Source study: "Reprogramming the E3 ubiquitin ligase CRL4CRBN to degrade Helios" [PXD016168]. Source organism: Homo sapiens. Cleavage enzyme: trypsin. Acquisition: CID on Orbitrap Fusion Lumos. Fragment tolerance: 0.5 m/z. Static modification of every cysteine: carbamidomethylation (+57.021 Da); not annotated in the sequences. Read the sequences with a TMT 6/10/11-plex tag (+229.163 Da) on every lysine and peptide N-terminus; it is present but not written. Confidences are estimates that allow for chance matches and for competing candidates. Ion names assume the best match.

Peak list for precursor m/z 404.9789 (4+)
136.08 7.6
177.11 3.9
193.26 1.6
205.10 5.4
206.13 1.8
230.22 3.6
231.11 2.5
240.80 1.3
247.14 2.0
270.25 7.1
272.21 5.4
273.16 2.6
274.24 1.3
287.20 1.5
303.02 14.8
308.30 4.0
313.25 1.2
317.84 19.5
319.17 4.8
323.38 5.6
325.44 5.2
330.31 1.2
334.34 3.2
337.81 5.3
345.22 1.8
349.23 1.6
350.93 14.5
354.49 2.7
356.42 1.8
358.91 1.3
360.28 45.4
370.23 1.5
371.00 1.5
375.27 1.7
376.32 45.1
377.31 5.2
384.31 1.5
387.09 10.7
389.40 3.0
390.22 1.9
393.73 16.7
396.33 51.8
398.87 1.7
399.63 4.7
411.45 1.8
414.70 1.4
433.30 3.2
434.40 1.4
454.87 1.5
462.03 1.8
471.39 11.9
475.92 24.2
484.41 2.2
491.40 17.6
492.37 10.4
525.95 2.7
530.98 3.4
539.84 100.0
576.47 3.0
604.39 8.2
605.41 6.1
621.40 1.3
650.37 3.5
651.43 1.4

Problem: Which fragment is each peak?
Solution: 539.84 = b_7++, 360.28 = b_7+++, 376.32 = y_1, 475.92 = b_6++, 317.84 = b_6+++, 136.08 = Y immonium, 337.81 = b_4++, 377.31 = y_1 M+1, 650.37 = y_3-NH3, 651.43 = y_3-NH3 M+1

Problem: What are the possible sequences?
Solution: LHGHFEQYK
Confidence: 95%

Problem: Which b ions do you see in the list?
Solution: b4, b6 and b7.